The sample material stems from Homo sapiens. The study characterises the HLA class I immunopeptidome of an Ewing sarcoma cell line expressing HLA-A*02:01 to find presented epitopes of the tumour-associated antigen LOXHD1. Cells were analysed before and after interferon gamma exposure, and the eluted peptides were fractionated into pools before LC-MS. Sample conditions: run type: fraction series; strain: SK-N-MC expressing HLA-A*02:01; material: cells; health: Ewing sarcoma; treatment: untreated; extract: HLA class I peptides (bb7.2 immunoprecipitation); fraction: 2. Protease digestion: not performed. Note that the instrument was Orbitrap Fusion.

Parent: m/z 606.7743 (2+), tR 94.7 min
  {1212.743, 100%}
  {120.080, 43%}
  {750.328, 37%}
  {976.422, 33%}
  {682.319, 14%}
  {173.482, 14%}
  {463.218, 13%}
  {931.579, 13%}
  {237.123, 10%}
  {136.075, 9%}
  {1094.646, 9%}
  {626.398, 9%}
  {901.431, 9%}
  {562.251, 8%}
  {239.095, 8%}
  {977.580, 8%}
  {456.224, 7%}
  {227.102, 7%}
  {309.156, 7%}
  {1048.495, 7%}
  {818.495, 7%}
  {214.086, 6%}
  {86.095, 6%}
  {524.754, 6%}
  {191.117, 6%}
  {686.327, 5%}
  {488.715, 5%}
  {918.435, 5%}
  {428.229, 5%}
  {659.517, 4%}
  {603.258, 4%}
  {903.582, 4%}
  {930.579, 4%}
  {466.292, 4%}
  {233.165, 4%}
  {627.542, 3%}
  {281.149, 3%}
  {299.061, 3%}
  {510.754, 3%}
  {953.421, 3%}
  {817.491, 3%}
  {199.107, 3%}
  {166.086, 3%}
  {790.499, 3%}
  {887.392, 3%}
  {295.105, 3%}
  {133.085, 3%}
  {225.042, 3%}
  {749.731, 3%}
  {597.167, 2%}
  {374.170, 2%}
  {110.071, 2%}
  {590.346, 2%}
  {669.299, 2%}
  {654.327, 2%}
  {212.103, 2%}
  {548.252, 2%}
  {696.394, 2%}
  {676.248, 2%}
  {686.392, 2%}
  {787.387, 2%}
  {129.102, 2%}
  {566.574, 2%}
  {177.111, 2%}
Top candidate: FM(+15.99)PPNFPEFA
Probability correct: 0.90
Alternatives: none
Precursor mass error: +1.6 ppm; Backbone bonds with an ion: 4 of 9; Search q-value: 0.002; Observed mass: 1211.534 Da; Residues the ladder does not order: F1-M2, P3-N5, P7-E8, F9-A10
Interpreted peaks: {"237.123": "y2", "463.218": "y4", "918.435": "y8", "603.258": "b5", "750.328": "b6", "976.422": "b8", "686.327": "b6-CH4SO", "309.156": "PPN internal", "374.170": "FPE internal", "456.224": "PPNF internal", "682.319": "PPNFPE internal", "120.080": "imm(F)"}
Likely also present: FLGQHGFNFF (2+, m/z 607.29): y1 166.086, b7 787.387, b8 901.431, y8 953.421, b9 1048.495